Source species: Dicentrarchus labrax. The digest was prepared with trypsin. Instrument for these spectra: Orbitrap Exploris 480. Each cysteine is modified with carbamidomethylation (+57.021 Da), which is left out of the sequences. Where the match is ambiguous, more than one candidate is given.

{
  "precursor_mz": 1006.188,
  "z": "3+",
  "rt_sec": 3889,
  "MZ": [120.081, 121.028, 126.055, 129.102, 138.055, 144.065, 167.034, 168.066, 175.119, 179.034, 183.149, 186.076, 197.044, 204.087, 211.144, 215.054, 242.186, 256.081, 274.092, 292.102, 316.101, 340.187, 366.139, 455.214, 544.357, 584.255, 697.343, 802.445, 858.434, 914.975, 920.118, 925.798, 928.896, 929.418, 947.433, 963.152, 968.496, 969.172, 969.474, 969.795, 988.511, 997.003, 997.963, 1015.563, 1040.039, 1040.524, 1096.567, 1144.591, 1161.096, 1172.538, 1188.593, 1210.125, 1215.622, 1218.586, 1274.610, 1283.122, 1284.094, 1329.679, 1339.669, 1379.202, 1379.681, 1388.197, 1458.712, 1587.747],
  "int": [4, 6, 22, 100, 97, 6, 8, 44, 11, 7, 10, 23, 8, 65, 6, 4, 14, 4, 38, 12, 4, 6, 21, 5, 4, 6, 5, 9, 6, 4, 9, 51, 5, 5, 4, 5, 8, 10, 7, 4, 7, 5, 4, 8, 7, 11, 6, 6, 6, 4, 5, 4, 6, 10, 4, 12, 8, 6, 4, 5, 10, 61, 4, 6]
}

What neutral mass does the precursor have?
(m/z − 1.00728) × 3 = 3015.542 Da.

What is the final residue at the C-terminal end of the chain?
R, arginine.

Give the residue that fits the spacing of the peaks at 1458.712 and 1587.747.
The difference is 129.035, which corresponds to glutamate (E), residue mass 129.043.

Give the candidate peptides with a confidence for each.
IKPLEDEISYLKEENAENVEELQKR
Confidence: firm, 99%

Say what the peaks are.
175.119 = y1 | 242.186 = b2 | 340.187 = b6-NH3 2+ | 455.214 = int. PLED | 544.357 = y4 | 584.255 = int. PLEDE | 697.343 = int. PLEDEI | 802.445 = y6 | 858.434 = y14 2+ | 914.975 = y15 2+ | 925.798 = y23 3+ | 968.496 = y24 3+ | 1015.563 = y8 | 1040.039 = y17 2+ | 1096.567 = y18 2+ | 1144.591 = y9 | 1161.096 = y19 2+ | 1188.593 = b10 | 1215.622 = y10 | 1218.586 = y20 2+ | 1274.610 = y21-NH3 2+ | 1283.122 = y21 2+ | 1329.679 = y11 | 1339.669 = y22 2+ | 1379.202 = y23-H2O 2+ | 1379.681 = y23-NH3 2+ | 1388.197 = y23 2+ | 1458.712 = y12 | 1587.747 = y13